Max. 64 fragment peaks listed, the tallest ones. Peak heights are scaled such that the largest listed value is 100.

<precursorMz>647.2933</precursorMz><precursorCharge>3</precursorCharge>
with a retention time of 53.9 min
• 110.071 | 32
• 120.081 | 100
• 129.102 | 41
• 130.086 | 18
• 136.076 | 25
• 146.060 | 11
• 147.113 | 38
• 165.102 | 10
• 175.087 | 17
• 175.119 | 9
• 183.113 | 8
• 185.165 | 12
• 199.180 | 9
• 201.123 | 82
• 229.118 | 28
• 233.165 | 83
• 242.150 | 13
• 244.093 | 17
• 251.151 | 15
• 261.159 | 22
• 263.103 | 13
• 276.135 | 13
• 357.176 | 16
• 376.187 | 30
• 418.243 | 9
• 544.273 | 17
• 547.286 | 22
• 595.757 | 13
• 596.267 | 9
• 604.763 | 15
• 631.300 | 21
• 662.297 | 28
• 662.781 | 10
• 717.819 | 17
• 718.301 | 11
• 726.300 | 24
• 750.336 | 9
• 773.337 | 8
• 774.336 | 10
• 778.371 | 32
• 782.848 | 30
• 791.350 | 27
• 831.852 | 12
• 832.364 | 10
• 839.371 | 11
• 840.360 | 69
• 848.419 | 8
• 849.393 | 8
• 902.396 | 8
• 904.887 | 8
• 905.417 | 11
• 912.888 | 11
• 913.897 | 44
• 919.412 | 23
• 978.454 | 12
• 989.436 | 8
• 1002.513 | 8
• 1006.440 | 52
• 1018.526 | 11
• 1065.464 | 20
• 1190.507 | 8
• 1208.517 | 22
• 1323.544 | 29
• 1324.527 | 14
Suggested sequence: IFDLQDW[Oxidation]SQEDERDK
Est. probability: 90%
Intensity explained: 66%; Cleavages seen: 12 of 14; From protein: Succinate--CoA ligase [ADP-forming] subunit beta, mitochondrial (Sucla2, Q9Z2I9); Organism: Mus musculus; Precursor neutral mass: 1938.858 Da
Matched peaks: 120.08 is imm(F) | 129.10 is y1-H2O+ | 130.09 is y1-NH3+ | 147.11 is y1+ | 201.12 is int DL-CO | 229.12 is int DL | 233.17 is a2+ | 242.15 is int LQ | 244.09 is int QD | 261.16 is b2+ | 263.10 is int FD | 357.18 is int DLQ | 376.19 is b3+ | 418.24 is y3+ | 547.29 is y4+ | 595.76 is y9-H2O++ | 604.76 is y9++ | 726.30 is y11++ | 773.34 is y6-H2O+ | 782.85 is y12++ | 791.35 is y6+ | 831.85 is y13-NH3++ | 840.36 is y13++ | 904.89 is y14-H2O++ | 913.90 is y14++ | 919.41 is y7+ | 1006.44 is y8+ | 1190.51 is y9-H2O+ | 1208.52 is y9+ | 1323.54 is y10+

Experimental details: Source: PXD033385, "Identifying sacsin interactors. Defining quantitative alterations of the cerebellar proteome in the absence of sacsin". Species listed for the study: Homo sapiens and Mus musculus. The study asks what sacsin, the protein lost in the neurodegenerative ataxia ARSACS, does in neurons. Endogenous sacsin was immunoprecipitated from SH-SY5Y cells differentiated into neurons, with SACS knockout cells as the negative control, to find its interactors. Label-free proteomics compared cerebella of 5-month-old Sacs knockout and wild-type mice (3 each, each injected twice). Experimental condition: strain: C57BL/6; material: cerebellum; genotype: wild type; extract: whole tissue lysate (8 M urea); method: Orbitrap Exploris 480. Digested with trypsin. Ions fragmented via HCD.